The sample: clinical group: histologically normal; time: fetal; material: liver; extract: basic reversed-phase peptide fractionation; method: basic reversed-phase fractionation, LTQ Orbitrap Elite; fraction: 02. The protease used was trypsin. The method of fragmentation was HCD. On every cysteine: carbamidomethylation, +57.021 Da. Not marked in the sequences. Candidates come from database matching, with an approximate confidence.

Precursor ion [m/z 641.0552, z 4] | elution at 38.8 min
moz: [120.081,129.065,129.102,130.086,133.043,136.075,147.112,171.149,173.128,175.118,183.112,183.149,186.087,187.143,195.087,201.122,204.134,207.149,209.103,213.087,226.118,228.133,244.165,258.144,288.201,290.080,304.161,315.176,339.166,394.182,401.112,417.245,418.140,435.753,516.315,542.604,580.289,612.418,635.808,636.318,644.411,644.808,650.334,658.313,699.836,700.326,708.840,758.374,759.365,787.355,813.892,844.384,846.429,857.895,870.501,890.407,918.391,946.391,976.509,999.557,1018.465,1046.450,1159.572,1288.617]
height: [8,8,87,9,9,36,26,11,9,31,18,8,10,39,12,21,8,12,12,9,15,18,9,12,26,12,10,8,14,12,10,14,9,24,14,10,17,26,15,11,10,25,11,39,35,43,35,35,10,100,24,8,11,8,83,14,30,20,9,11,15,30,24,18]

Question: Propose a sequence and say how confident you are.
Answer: SARVEDEMQVQECEPEKVEIR
Reliability: very high

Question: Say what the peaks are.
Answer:
- Imm-C(cam), 133.043
- y1+, 175.118
- internal QV, 228.133
- internal EK, 258.144
- y2+, 288.201
- internal EC, 290.080
- b3+, 315.176
- b7++, 394.182
- y3+, 417.245
- internal QEC, 418.140
- y7++, 435.753
- y4+, 516.315
- y9++, 580.289
- y10-H2O++, 635.808
- y5+, 644.411
- y10++, 644.808
- b6+, 658.313
- y11-H2O++, 699.836
- y11-NH3++, 700.326
- y11++, 708.840
- y12++, 758.374
- a7+, 759.365
- b7+, 787.355
- y13-NH3++, 813.892
- y7+, 870.501
- b8+, 918.391
- y8+, 999.557
- b9+, 1046.450
- y9+, 1159.572
- y10+, 1288.617

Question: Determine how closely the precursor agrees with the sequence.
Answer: m/z (calc) = 641.0547; error = +0.8 ppm.

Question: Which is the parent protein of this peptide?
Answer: KN motif and ankyrin repeat domain-containing protein 1 (KANK1, Q14678), residues 1060 to 1080.